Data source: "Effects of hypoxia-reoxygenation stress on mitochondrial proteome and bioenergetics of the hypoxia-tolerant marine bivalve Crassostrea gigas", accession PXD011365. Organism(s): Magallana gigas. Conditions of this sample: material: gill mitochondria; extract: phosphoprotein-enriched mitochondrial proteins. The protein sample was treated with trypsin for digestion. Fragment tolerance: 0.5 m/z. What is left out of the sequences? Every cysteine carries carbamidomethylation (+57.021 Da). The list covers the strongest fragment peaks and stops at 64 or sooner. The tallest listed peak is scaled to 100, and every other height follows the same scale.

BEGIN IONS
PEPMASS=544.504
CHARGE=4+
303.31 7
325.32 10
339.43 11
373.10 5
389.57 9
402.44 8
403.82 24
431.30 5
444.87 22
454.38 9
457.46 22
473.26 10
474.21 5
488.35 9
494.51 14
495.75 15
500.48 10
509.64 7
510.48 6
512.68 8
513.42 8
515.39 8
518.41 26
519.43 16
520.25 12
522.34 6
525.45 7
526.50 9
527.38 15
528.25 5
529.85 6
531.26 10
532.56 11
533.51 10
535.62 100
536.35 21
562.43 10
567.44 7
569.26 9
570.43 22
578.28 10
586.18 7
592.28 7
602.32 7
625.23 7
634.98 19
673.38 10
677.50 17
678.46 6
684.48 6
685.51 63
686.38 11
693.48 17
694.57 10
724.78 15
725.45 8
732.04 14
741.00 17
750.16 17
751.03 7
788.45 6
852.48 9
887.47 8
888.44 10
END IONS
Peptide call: YREEVETEDDHVAEAVQR
Match probability: 99%
Mods: none
Chemical formula: C90H139N27O36
Bonds covered: 10 of 17
Measured neutral mass: 2173.987 Da
Order not shown by the fragments: Y1-E4, D10-V12, V16-R18
Peak annotations:
- y12^2+, 685.51
- b6^2+, 403.82
- y10^2+, 570.43
- y11^2+, 634.98
- y13^2+, 750.16
- b5^2+, 339.43
- b4, 578.28
- y4, 473.26
- y6, 673.38
- b7^2+, 454.38
- y9^2+, 512.68
- y3, 402.44
- b15^2+, 887.47
- y5, 602.32
- b6-18, 788.45
- b3-18, 431.30